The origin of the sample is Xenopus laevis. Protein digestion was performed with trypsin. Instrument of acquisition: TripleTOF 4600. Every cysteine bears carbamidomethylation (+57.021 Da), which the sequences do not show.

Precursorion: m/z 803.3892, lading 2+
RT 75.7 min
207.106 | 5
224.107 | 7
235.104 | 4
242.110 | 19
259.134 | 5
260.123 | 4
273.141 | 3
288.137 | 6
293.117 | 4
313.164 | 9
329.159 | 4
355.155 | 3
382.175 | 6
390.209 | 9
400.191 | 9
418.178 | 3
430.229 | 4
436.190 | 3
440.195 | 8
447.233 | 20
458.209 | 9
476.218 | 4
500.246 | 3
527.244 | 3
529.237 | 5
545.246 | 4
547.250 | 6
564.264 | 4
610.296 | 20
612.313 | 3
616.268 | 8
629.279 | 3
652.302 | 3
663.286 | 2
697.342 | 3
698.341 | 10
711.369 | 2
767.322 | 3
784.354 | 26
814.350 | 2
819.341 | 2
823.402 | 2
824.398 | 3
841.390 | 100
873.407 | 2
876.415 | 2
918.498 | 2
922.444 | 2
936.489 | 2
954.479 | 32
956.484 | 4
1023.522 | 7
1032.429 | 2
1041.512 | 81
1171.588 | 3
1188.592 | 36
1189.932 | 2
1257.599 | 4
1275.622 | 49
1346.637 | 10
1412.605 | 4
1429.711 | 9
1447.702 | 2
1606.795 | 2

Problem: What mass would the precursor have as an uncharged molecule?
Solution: With 1.00728 as the proton mass, (m/z − 1.00728) × 2 = 1604.764 Da.

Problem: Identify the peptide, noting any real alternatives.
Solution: {"ASTASFSLGSSYGGASR": "99%"}

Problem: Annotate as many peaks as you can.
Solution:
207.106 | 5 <?>
224.107 | 7 <?>
235.104 | 4 <?>
242.110 | 19 <b3-H2O>
259.134 | 5 <?>
260.123 | 4 <b3>
273.141 | 3 <?>
288.137 | 6 <?>
293.117 | 4 <?>
313.164 | 9 <?>
329.159 | 4 <?>
355.155 | 3 <?>
382.175 | 6 <?>
390.209 | 9 <y4>
400.191 | 9 <b5-H2O>
418.178 | 3 <?>
430.229 | 4 <?>
436.190 | 3 <?>
440.195 | 8 <?>
447.233 | 20 <y5>
458.209 | 9 <?>
476.218 | 4 <?>
500.246 | 3 <?>
527.244 | 3 <?>
529.237 | 5 <?>
545.246 | 4 <?>
547.250 | 6 <b6-H2O>
564.264 | 4 <?>
610.296 | 20 <y6>
612.313 | 3 <?>
616.268 | 8 <?>
629.279 | 3 <?>
652.302 | 3 <b7>
663.286 | 2 <?>
697.342 | 3 <y7>
698.341 | 10 <?>
711.369 | 2 <?>
767.322 | 3 <y8-NH3>
784.354 | 26 <y8>
814.350 | 2 <?>
819.341 | 2 <?>
823.402 | 2 <?>
824.398 | 3 <?>
841.390 | 100 <y9>
873.407 | 2 <?>
876.415 | 2 <?>
918.498 | 2 <?>
922.444 | 2 <?>
936.489 | 2 <?>
954.479 | 32 <y10>
956.484 | 4 <?>
1023.522 | 7 <?>
1032.429 | 2 <?>
1041.512 | 81 <y11>
1171.588 | 3 <?>
1188.592 | 36 <y12>
1189.932 | 2 <?>
1257.599 | 4 <y13-H2O>
1275.622 | 49 <y13>
1346.637 | 10 <y14>
1412.605 | 4 <?>
1429.711 | 9 <?>
1447.702 | 2 <y15>
1606.795 | 2 <?>

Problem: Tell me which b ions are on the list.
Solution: b3 and b7.

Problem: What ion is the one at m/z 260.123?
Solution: Identity of m/z 260.123: b3 - the first 3 residues (AST), charge 1+.

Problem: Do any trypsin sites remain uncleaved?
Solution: None present.

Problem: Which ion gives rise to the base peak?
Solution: The peak at m/z 841.390 comes from y9, that is, the last 9 residues (GSSYGGASR), charge 1+.